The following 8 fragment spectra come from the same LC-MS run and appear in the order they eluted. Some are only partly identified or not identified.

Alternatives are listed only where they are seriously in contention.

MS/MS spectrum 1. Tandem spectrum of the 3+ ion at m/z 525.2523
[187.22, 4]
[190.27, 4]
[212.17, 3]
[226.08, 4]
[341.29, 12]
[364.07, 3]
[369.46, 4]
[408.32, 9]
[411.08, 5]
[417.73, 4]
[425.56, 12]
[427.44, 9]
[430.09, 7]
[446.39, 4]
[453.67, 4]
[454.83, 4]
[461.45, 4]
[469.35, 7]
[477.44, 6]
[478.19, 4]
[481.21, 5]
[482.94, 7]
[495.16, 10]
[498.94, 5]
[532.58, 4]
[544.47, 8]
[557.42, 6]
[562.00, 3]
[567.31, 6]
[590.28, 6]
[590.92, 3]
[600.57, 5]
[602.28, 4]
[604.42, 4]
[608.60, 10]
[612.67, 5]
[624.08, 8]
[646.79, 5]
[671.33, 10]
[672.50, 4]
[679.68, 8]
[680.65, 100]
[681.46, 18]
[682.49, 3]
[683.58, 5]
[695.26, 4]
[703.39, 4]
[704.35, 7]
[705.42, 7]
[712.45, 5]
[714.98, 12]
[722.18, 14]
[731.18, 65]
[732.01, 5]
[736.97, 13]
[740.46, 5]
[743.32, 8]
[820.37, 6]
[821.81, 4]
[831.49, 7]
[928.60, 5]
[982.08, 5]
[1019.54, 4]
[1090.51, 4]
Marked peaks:
187.22 → a2
341.29 → y3
427.44 → y7-H2O²⁺
557.42 → y5
600.57 → y10²⁺
608.60 → b10-H2O²⁺
671.33 → y11-H2O²⁺
680.65 → y11²⁺
703.39 → b6
722.18 → y12-H2O²⁺ or y12-NH3²⁺
731.18 → y12²⁺
743.32 → y6
831.49 → b7
928.60 → y8
Top candidate: ITC(+57.02)RN(+0.98)GQWSEPPK
Reliability: fairly high
Runners-up: n/a
Molecular formula: C67H104N20O22S; Bond coverage: 8 of 12

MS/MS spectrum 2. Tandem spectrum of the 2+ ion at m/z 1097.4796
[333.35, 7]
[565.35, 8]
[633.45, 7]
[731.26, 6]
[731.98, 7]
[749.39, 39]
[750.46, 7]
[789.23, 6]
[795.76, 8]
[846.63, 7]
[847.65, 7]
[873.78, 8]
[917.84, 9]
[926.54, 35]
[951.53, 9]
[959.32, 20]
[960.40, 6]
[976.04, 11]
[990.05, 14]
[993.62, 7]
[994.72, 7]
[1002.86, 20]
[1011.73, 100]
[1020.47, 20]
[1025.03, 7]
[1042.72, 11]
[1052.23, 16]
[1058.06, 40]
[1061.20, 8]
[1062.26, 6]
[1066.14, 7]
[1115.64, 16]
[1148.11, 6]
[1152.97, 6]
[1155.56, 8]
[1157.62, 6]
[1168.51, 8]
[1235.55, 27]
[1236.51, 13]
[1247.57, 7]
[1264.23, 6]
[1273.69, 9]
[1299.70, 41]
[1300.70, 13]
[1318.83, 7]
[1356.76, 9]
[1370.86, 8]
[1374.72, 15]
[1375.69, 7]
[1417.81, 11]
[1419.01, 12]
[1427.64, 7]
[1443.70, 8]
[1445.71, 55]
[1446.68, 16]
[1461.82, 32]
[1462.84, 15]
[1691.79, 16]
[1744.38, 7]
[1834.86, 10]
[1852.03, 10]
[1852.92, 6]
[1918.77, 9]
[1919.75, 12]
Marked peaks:
565.35 → y4
749.39 → y6
750.46 → y6 iso1
846.63 → y14²⁺
926.54 → y15²⁺
976.04 → y16²⁺
1011.73 → y17²⁺
1115.64 → y9
1235.55 → b11
1236.51 → b11 iso1
1299.70 → y10-H2O
1356.76 → y11-H2O
1374.72 → y11
1375.69 → y11 iso1
1417.81 → a13
1427.64 → b13-H2O
1443.70 → y12-H2O
1445.71 → b13
1446.68 → b13 iso1
1461.82 → y12
1462.84 → y12 iso1
1691.79 → y14
1834.86 → y15-NH3
1852.03 → y15
1852.92 → y15 iso1
1918.77 → b17
1919.75 → b17 iso1
Top candidate: GDAVC(+57.02)TESGW(+15.99)RPLPSC(+57.02)EEK
Reliability: medium
Runners-up: n/a

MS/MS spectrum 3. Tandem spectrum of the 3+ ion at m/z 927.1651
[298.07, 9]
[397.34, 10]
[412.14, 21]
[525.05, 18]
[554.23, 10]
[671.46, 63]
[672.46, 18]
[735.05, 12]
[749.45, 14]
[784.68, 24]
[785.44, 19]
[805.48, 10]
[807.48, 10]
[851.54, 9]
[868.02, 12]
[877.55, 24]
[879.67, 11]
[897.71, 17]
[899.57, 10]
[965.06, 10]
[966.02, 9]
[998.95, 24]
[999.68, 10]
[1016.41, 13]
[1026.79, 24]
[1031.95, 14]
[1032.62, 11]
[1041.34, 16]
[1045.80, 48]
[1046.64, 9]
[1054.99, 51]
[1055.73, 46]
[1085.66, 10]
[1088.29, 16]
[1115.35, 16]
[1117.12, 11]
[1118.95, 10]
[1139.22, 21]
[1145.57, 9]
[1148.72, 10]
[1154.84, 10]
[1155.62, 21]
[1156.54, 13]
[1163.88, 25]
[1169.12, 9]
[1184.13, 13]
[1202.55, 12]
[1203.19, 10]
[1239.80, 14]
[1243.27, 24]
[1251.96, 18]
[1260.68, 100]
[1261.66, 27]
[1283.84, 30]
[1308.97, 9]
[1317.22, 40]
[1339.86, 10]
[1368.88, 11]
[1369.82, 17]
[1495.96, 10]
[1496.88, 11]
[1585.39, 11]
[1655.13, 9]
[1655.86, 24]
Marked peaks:
671.46 → y6
672.46 → y6 iso1
784.68 → y7
877.55 → b15²⁺
879.67 → y8-H2O
897.71 → y8
998.95 → b17²⁺
1016.41 → y17²⁺
1026.79 → y9
1054.99 → b18²⁺
1115.35 → y19²⁺
1139.22 → b20²⁺
1154.84 → y20-H2O²⁺
1155.62 → y10
1156.54 → y10 iso1
1163.88 → y20²⁺
1203.19 → b21²⁺
1239.80 → b11
1251.96 → b22-H2O²⁺
1260.68 → b22²⁺
1283.84 → y11
1317.22 → b23²⁺
1368.88 → b12
1496.88 → b13
Top candidate: ALRLPPTTTC(+57.02)QQ(+0.98)QKEELLPAQDIK
Reliability: low
Runners-up: ALRLPPTTTC(+57.02)QQQ(+0.98)KEELLPAQDIK, very low; ALRLPPTTTC(+57.02)Q(+0.98)QQKEELLPAQDIK, very low
Same sequence; the site is what is uncertain.

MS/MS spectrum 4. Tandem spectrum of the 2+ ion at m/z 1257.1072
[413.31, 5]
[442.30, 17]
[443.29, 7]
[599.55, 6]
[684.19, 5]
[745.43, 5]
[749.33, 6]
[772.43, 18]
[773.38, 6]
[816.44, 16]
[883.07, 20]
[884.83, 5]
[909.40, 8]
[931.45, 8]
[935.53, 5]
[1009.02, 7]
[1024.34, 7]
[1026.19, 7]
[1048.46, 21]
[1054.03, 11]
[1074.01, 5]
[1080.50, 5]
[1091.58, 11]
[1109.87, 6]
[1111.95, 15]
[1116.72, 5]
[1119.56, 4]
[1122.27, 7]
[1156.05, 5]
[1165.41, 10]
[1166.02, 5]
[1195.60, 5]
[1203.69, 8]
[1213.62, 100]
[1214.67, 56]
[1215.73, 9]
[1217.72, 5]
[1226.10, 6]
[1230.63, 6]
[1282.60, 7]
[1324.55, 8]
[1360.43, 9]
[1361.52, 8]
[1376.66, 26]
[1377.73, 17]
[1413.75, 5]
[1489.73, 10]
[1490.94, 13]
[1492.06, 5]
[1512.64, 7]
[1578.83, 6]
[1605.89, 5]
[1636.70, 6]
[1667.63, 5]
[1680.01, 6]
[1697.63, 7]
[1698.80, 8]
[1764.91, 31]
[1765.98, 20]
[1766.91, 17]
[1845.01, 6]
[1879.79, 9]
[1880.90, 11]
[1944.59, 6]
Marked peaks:
442.30 → y4
745.43 → y13²⁺
749.33 → b7
816.44 → y7
883.07 → y15²⁺
909.40 → b8
931.45 → y8
1024.34 → b9
1048.46 → y18²⁺
1116.72 → y10
1119.56 → b10-H2O
1156.05 → y20-H2O²⁺
1165.41 → y20²⁺
1195.60 → y11-H2O
1213.62 → y11
1214.67 → y11 iso1
1282.60 → b11-H2O
1376.66 → y12
1377.73 → y12 iso1
1489.73 → y13
1697.63 → b15
1698.80 → b15 iso1
1764.91 → y15
1765.98 → y15 iso1
1879.79 → y16
1880.90 → y16 iso1
Top candidate: IASFSQN(+0.98)C(+57.02)DIYPGKDFVQPPTK
Reliability: fairly high
Runners-up: n/a
Molecular formula: C113H169N27O36S; Bond coverage: 12 of 21

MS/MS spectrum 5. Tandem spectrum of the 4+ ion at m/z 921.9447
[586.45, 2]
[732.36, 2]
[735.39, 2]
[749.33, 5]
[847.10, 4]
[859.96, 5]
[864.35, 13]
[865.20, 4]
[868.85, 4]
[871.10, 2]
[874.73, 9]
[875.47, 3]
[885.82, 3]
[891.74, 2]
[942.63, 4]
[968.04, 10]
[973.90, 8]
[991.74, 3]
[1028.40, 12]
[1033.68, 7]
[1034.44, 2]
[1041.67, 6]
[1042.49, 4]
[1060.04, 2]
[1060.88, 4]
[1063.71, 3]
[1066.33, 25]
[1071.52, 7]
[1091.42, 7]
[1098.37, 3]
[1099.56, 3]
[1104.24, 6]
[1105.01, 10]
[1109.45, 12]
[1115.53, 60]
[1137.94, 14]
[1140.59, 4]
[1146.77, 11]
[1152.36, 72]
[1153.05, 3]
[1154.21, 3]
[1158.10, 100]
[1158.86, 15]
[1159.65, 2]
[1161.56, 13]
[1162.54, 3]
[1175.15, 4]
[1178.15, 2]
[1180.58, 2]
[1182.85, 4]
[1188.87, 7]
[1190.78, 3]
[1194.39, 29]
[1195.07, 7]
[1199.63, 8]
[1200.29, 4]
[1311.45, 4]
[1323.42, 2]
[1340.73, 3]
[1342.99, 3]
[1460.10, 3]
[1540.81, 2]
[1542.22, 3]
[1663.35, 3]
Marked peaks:
586.45 → y6
749.33 → b6-NH3
874.73 → b22³⁺
1041.67 → y19²⁺
1063.71 → y11
1066.33 → y29³⁺
1340.73 → y13
Top candidate: NVQFNYPHTSVTDVTQNNFHNYFGGSEIVVAGK selected as M+1
Reliability: low
Runners-up: NVQFNYPHTSVTDVTQN(+0.98)NFHNYFGGSEIVVAGK, very low; NVQFNYPHTSVTDVTQNN(+0.98)FHNYFGGSEIVVAGK, very low; NVQFNYPHTSVTDVTQ(+0.98)NNFHNYFGGSEIVVAGK, very low

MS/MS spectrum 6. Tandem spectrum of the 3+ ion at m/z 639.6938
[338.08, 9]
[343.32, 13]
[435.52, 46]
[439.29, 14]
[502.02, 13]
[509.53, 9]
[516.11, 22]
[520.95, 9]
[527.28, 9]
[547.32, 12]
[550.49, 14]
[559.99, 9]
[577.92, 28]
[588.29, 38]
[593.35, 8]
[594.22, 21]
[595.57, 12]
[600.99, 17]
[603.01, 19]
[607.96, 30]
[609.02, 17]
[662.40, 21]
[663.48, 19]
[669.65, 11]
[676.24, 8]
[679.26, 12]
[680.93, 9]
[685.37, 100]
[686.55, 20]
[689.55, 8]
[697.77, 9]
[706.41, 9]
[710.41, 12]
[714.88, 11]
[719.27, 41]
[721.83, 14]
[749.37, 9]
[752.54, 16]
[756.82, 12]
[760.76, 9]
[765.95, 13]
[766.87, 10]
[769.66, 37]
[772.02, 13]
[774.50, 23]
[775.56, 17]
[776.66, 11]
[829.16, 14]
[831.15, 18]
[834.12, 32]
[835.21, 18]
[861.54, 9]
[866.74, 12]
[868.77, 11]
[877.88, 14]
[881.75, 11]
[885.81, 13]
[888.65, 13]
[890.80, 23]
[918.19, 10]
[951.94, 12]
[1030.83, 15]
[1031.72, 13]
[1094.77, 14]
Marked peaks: none
Top candidate: unknown

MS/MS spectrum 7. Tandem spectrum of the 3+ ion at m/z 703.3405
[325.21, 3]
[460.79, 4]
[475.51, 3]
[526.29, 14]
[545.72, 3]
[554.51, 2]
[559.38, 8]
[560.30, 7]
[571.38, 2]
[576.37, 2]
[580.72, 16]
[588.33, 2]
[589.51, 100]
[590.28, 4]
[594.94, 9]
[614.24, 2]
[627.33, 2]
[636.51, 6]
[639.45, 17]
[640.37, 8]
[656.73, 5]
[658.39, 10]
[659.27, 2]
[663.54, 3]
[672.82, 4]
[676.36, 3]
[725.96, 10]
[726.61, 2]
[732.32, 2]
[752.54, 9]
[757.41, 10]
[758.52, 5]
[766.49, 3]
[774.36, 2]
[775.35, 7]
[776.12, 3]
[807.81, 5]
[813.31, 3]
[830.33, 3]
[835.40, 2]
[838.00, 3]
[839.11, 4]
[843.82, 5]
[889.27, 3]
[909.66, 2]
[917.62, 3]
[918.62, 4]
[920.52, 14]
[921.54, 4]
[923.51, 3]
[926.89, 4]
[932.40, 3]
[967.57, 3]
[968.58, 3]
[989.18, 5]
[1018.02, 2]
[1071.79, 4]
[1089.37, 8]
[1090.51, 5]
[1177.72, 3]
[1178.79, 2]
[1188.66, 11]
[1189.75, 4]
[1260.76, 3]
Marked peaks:
559.38 → y4
594.94 → b11²⁺
614.24 → b6
658.39 → y5
659.27 → y5 iso1
676.36 → b12²⁺
725.96 → b13²⁺
757.41 → y6
758.52 → y6 iso1
774.36 → b7
889.27 → b8
920.52 → y7
921.54 → y7 iso1
1089.37 → b10
1090.51 → b10 iso1
1188.66 → b11
1189.75 → b11 iso1
Top candidate: LGQSLDC(+57.02)N(+0.98)AEVYVVPWEK
Reliability: fairly high
Runners-up: n/a
Molecular formula: C94H142N22O31S; Bond coverage: 8 of 17

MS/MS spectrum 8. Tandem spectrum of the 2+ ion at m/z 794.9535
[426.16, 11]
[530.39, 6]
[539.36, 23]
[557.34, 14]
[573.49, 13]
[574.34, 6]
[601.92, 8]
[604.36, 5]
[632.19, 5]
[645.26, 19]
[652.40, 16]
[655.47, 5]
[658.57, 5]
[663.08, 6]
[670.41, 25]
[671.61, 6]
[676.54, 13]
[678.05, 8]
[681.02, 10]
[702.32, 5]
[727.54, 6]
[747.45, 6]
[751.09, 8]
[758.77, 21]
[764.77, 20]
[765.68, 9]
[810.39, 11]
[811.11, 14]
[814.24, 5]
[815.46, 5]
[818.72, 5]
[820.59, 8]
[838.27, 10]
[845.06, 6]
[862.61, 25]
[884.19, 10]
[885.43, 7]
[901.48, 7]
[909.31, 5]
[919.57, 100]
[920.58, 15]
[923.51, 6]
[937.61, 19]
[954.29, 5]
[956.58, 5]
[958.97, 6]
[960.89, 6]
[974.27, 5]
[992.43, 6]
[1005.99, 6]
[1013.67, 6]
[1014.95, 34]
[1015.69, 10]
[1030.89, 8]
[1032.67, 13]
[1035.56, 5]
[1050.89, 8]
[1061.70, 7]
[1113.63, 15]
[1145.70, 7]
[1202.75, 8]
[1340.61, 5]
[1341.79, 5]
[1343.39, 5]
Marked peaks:
426.16 → y3 or b5-H2O
539.36 → y4 or b6-H2O
557.34 → b6
573.49 → y10²⁺
601.92 → y11²⁺
652.40 → y5
670.41 → b7
671.61 → b7 iso1
681.02 → y13²⁺
727.54 → b8
747.45 → y6-H2O
862.61 → y7
919.57 → y8
920.58 → y8 iso1
937.61 → b10
1015.69 → y9-NH3
1032.67 → y9
1202.75 → y11
Top candidate: DIASGLIGPLIIC(+47.98)KK
Reliability: medium
Runners-up: n/a

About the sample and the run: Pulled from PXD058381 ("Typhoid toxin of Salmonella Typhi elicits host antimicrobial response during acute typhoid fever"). The sample comes from Homo sapiens. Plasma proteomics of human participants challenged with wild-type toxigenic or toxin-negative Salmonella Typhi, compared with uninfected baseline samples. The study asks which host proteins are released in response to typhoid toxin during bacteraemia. The protein sample was treated with trypsin for digestion. Spectra were recorded on LTQ Orbitrap Elite using CID fragmentation. The fragment scans are low resolution (about ±0.5 m/z).